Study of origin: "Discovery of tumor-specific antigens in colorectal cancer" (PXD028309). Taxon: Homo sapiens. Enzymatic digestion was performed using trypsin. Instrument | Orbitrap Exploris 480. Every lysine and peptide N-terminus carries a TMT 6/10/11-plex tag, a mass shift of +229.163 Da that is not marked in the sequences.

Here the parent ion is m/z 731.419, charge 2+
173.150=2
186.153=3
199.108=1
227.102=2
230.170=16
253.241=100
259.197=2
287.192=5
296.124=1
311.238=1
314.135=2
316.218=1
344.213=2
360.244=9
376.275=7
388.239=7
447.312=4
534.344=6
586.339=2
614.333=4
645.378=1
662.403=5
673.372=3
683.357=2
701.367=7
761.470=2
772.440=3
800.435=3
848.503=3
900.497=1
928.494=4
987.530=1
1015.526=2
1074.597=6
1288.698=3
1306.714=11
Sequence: GTPESVQSAK (prob. 0.99)
Formula: C57[13C]8H110N14[15N]2O21; Explained intensity: 46%; Bond coverage: 8 of 9; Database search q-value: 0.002; Protein: Far upstream element-binding protein 1 (FUBP1, Q96AE4); Precursor neutral mass: 1460.823 Da
Interpreted peaks:
230.17	cleaved tag
360.24	a2
701.37	b5
376.28	y1
388.24	b2
534.34	y3
1074.60	y8
287.19	b1
662.40	y4
447.31	y2
614.33	b4
928.49	b7
772.44	a6
848.50	y6
800.44	b6
673.37	a5
761.47	y5
586.34	a4
1015.53	b8
314.14	int PES
683.36	b5-18
259.20	a1
645.38	y4-17
987.53	a8
900.50	a7
296.12	int PES-18